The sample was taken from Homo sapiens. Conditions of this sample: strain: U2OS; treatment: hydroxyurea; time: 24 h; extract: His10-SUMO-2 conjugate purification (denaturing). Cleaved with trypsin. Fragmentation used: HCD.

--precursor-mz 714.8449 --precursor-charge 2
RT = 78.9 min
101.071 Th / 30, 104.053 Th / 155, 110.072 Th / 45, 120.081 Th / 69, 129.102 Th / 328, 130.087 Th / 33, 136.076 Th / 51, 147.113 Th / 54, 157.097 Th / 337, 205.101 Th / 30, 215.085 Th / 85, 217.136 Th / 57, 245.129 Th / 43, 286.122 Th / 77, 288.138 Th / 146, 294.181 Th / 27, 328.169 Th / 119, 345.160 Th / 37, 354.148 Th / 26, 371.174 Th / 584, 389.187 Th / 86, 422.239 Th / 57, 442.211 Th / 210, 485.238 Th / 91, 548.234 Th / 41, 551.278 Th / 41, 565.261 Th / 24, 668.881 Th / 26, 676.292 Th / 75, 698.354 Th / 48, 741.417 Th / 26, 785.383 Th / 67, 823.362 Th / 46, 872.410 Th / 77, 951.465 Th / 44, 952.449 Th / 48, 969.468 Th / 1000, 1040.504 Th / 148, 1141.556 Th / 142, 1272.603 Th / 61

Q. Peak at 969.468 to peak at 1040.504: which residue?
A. For a gap of 71.036, the match is alanine (A), with residue mass 71.037.

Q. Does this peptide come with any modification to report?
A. Yes, the peptide is modified: carbamylation on the N-terminus.

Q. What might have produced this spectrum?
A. {"(+43.01)-IMTAPSSFEQFK": 0.99}

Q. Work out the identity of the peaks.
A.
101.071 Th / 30 imm(Q), 104.053 Th / 155 imm(M), 110.072 Th / 45 unassigned, 120.081 Th / 69 imm(F), 129.102 Th / 328 a1, 130.087 Th / 33 y1-NH3, 136.076 Th / 51 unassigned, 147.113 Th / 54 y1, 157.097 Th / 337 b1, 205.101 Th / 30 unassigned, 215.085 Th / 85 unassigned, 217.136 Th / 57 unassigned, 245.129 Th / 43 unassigned, 286.122 Th / 77 unassigned, 288.138 Th / 146 b2, 294.181 Th / 27 y2, 328.169 Th / 119 unassigned, 345.160 Th / 37 unassigned, 354.148 Th / 26 unassigned, 371.174 Th / 584 b3-H2O, 389.187 Th / 86 b3, 422.239 Th / 57 y3, 442.211 Th / 210 b4-H2O, 485.238 Th / 91 y8 2+, 548.234 Th / 41 int(PSSFE), 551.278 Th / 41 y4, 565.261 Th / 24 unassigned, 668.881 Th / 26 unassigned, 676.292 Th / 75 int(PSSFEQ), 698.354 Th / 48 y5, 741.417 Th / 26 unassigned, 785.383 Th / 67 y6, 823.362 Th / 46 unassigned, 872.410 Th / 77 y7, 951.465 Th / 44 y8-H2O, 952.449 Th / 48 y8-NH3, 969.468 Th / 1000 y8, 1040.504 Th / 148 y9, 1141.556 Th / 142 y10, 1272.603 Th / 61 y11

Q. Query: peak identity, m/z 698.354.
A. The m/z 698.354 peak is y5, meaning the last 5 residues (FEQFK), charge 1+.

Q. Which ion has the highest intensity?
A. The ion at m/z 969.468 is y8, corresponding to the last 8 residues (PSSFEQFK), charge 1+.

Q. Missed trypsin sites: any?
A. None.